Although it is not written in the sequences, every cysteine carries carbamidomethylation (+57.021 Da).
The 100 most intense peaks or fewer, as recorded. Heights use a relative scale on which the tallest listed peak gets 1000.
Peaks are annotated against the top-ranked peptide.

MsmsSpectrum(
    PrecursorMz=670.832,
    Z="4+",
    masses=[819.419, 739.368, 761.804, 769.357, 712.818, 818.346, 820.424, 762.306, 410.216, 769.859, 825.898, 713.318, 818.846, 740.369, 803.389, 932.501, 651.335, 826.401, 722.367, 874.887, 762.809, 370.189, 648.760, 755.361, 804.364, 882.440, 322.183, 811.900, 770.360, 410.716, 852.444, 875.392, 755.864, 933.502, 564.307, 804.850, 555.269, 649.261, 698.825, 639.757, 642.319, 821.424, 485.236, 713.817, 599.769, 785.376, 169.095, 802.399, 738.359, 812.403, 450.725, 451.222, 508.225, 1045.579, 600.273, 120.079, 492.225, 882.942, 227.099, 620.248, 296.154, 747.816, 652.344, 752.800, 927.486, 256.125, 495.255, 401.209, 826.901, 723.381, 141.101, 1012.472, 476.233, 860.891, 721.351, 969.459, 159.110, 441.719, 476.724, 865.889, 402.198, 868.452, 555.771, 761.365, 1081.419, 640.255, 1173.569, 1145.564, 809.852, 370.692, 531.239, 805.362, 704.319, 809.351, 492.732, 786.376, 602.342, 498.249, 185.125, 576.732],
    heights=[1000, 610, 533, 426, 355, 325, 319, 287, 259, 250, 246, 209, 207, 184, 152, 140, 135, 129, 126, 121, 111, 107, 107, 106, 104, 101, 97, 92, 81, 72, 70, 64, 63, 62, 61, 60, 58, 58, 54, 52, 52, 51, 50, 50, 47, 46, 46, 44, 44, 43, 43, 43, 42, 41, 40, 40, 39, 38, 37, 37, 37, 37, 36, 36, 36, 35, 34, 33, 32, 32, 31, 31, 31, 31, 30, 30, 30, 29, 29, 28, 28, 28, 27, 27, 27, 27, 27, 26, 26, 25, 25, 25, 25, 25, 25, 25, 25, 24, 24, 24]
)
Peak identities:
322.183 → y2
564.307 → y4
651.335 → y5
722.367 → y6
819.419 → y7
410.216 → y7++
932.501 → y8
1045.579 → y9
1081.419 → b8
576.732 → b9++
620.248 → b10++
648.760 → b11++
761.804 → b13++
818.346 → b14++
874.887 → b15++
802.399 → y7-NH3
401.209 → y7-H2O++
492.225 → b8-H3PO4++
599.769 → b11-H3PO4++
639.757 → b11-H2O++
712.818 → b13-H3PO4++
752.800 → b13-H2O++
769.357 → b14-H3PO4++
809.351 → b14-H2O++
825.898 → b15-H3PO4++
865.889 → b15-H2O++
882.440 → b16-H3PO4++
141.101 → PA-CO internal
169.095 → PA internal
227.099 → PE internal
256.125 → PAS internal
498.249 → PASIE internal
120.079 → F immonium
410.716 → y7++ isotope
492.732 → b8-H3PO4++ isotope
600.273 → b11-H3PO4++ isotope
640.255 → b11-H2O++ isotope
649.261 → b11++ isotope
652.344 → y5 isotope
713.318 → b13-H3PO4++ isotope
713.817 → b13-H3PO4++ 2nd isotope
723.381 → y6 isotope
762.306 → b13++ isotope
762.809 → b13++ 2nd isotope
769.859 → b14-H3PO4++ isotope
770.360 → b14-H3PO4++ 2nd isotope
809.852 → b14-H2O++ isotope
818.846 → b14++ isotope
820.424 → y7 isotope
821.424 → y7 2nd isotope
826.401 → b15-H3PO4++ isotope
826.901 → b15-H3PO4++ 2nd isotope
875.392 → b15++ isotope
882.942 → b16-H3PO4++ isotope
933.502 → y8 isotope
Assignment: RQES(ph)RTQDASGPELILPASIEFR [likely, 65%]; else RQESRT(ph)QDASGPELILPASIEFR [long shot, 30%]
Positional isomers that this scan does not fully resolve.
From protein: Afadin (AFDN, P55196) | Neutral mass: 2679.299 Da

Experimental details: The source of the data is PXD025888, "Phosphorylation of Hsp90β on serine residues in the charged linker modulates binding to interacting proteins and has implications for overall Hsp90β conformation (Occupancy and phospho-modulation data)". Species of origin: Homo sapiens. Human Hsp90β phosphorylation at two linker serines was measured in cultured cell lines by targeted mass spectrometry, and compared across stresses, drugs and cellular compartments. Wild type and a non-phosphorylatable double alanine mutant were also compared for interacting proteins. Recorded on Orbitrap Fusion.